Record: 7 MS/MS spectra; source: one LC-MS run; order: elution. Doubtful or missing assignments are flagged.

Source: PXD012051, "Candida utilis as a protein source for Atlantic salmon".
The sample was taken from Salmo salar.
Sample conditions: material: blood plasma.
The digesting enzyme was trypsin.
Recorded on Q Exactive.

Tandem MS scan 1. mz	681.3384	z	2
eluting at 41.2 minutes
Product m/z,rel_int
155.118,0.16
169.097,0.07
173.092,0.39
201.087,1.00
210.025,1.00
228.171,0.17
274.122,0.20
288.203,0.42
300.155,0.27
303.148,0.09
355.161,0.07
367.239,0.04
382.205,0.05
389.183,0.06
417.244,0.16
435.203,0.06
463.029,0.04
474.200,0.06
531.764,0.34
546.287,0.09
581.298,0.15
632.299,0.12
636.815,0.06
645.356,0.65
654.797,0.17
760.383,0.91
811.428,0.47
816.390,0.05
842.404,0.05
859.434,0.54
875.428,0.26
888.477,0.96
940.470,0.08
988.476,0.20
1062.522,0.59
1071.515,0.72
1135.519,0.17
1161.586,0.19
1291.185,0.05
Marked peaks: none
Sequence: unidentified
Neutral mass: 1360.662 Da

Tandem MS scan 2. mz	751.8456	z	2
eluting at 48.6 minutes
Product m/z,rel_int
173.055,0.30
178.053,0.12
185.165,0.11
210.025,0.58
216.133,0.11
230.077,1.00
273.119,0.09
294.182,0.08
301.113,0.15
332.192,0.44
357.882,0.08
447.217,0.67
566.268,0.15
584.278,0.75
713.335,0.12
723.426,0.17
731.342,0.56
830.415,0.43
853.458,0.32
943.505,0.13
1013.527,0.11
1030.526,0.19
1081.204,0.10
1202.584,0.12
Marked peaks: 173.06 b2; 230.08 b3; 273.12 a4; 301.11 b4; 332.19 y3; 447.22 y4; 584.28 y5; 731.34 y6; 830.42 y7; 943.51 y8; 1030.53 y9; 1202.58 y11
Sequence: DGGAGDSLVFHN(deam)GQK [high, 98%]
Calculated mass: 1501.6797 Da | Error: -2.1 ppm | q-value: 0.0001 | From protein: Microfibril-associated glycoprotein 4-like isoform X1 (LOC106591053, A0A1S3QCJ5) | Neutral mass: 1501.677 Da

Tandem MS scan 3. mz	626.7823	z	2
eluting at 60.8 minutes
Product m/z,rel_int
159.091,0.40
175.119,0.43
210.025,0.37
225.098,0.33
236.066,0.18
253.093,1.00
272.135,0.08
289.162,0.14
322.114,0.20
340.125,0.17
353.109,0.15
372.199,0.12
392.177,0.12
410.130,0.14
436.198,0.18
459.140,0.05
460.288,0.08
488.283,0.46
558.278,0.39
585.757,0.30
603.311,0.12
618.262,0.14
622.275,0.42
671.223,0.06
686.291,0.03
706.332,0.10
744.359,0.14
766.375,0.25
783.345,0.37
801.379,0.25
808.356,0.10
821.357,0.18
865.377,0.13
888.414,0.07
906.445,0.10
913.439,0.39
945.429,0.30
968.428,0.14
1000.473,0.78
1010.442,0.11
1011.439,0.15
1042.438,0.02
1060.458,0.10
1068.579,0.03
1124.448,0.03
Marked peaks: 175.12 y1; 225.10 a2; 253.09 b2; 322.11 b3-H2O; 340.13 b3; 488.28 y4; 603.31 y5; 766.38 y6; 913.44 y7; 1000.47 y8
Sequence: DHSFYDLAER [high, 99%]
Calculated mass: 1251.5520 Da | Error: -1.6 ppm | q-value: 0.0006 | From protein: Fibrinogen alpha chain (LOC106578169, A0A1S3N9Y0) | Neutral mass: 1251.550 Da | Cleavage: one end was not made by the enzyme

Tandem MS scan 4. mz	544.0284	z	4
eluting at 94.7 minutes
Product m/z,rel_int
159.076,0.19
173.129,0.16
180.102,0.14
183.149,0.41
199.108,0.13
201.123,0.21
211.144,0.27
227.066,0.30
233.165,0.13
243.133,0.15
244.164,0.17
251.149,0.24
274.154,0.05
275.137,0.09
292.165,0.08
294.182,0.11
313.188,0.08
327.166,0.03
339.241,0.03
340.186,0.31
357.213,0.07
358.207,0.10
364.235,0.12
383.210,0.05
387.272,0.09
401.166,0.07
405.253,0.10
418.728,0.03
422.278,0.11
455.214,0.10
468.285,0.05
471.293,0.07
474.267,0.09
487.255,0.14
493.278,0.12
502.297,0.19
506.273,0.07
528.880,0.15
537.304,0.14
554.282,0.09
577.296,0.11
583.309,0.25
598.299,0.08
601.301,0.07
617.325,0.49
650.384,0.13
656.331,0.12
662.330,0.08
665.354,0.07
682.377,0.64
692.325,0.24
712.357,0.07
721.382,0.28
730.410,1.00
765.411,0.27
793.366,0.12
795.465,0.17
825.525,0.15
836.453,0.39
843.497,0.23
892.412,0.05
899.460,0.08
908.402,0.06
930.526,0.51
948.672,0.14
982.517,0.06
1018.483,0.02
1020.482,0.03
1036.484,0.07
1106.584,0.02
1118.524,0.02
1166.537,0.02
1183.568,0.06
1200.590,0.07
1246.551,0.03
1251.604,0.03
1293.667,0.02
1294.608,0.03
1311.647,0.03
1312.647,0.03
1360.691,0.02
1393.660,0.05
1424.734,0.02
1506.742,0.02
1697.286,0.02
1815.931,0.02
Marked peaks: 274.15 b2-H2O; 275.14 b2-NH3; 292.17 b2; 405.25 b3; 577.30 b5; 656.33 b11²⁺; 692.33 b6; 793.37 b7; 899.46 b15²⁺; 1018.48 b9-H2O; 1036.48 b9; 1166.54 b10-NH3; 1183.57 b10; 1251.60 y10; 1293.67 b11-H2O; 1294.61 b11-NH3; 1311.65 b11; 1312.65 b11 isotope
Sequence: KYLGDDTKDFKPLEFLEN picked at isotope +1 [fairly high, 90%]
Calculated mass: 2171.0787 Da | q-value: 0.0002 | From protein: C3/C5 convertase (LOC106563698, A0A1S3L2E5) | Neutral mass: 2172.084 Da (M+1 peak)

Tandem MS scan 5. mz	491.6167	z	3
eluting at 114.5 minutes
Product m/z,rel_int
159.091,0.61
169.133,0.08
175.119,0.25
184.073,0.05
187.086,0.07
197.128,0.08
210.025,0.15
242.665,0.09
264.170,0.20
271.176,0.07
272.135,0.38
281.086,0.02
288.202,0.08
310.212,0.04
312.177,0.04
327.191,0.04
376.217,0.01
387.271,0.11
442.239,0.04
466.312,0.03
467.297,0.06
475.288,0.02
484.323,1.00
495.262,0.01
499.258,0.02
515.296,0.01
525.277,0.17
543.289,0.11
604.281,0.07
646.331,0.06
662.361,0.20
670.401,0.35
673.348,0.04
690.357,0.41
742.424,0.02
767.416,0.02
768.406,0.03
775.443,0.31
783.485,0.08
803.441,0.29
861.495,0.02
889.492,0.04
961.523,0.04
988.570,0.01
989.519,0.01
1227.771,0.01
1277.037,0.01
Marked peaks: 159.09 W immonium; 169.13 internal PV-CO; 175.12 y1; 197.13 internal PV; 242.67 y4²⁺; 271.18 y2-NH3; 272.14 b2; 288.20 y2; 310.21 internal PVL; 327.19 y5-NH3²⁺; 387.27 y3; 442.24 b4; 466.31 y4-H2O; 467.30 y4-NH3; 475.29 internal ITFL; 484.32 y4; 495.26 b8²⁺; 515.30 a5; 525.28 b5-H2O; 543.29 b5; 662.36 a6; 670.40 y5; 690.36 b6; 775.44 a7; 783.49 y6; 803.44 b7; 961.52 a8; 989.52 b8
Sequence: RN(deam)GITFLWPVLR [high, 98%]
Calculated mass: 1471.8300 Da | Error: -1.2 ppm | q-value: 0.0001 | From protein: Inter-alpha-trypsin inhibitor heavy chain H3 isoform X1 (LOC106565161, A0A1S3L906) | Neutral mass: 1471.828 Da

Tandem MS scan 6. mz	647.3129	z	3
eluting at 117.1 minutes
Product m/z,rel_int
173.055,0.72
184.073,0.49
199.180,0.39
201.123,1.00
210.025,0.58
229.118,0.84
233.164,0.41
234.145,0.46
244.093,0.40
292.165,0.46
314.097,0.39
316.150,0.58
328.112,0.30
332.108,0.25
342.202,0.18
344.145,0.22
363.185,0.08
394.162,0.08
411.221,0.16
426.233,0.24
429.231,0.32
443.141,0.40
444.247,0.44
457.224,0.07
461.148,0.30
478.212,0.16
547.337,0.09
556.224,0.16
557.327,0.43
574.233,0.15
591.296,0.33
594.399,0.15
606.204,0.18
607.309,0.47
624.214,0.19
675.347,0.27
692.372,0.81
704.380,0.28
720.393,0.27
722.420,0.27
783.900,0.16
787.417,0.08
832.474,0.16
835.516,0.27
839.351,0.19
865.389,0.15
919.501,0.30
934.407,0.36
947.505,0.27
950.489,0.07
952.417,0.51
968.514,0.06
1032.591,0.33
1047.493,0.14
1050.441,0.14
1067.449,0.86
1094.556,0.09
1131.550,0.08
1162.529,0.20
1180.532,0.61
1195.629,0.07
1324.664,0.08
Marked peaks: 173.06 b2; 234.15 y2; 244.09 b3; 363.19 y3; 478.21 y4; 591.30 y5; 704.38 y6; 783.90 y13²⁺; 832.47 y7; 947.51 y8; 1094.56 y9; 1195.63 y10; 1324.66 y11
Sequence: DGAELEETFDKIIDESK picked at isotope +1 [high, 99%]
Calculated mass: 1937.9106 Da | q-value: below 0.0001 | From protein: C3/C5 convertase (LOC106602980, A0A1S3RH23) | Neutral mass: 1938.917 Da (M+1 peak)

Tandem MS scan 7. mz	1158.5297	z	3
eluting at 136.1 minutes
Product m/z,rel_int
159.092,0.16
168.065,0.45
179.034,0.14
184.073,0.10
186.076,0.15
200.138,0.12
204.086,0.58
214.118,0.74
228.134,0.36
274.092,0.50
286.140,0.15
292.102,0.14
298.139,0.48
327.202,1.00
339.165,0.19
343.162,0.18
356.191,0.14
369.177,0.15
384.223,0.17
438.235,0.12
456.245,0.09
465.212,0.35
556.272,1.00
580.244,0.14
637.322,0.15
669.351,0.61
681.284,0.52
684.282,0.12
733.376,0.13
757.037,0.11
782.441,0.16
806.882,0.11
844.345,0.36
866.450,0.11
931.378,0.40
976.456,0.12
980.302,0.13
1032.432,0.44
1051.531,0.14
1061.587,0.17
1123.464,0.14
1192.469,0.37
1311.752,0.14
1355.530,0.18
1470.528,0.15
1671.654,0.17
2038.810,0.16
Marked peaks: 200.14 y2-H2O; 214.12 b2; 228.13 internal QV; 286.14 internal IGD; 298.14 internal PAE; 327.20 b3; 343.16 internal IGDG; 356.19 internal QVQ; 369.18 internal APAE; 384.22 b4; 465.21 y4; 556.27 b6; 580.24 y5; 669.35 b7; 681.28 y6; 782.44 b8; 844.35 y7; 931.38 y8; 1032.43 y9; 1192.47 y10; 1355.53 y11; 1470.53 y12; 2038.81 y18
Sequence: (carb)-GLIGDGLIQVQVQAPAEAAEDYC(cam)TSYTDC(cam)SAK [fairly high, 90%]
Calculated mass: 3472.5763 Da | Error: -2.6 ppm | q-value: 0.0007 | From protein: Protein LEG1 homolog (LOC106607754, A0A1S3S853) | Neutral mass: 3472.567 Da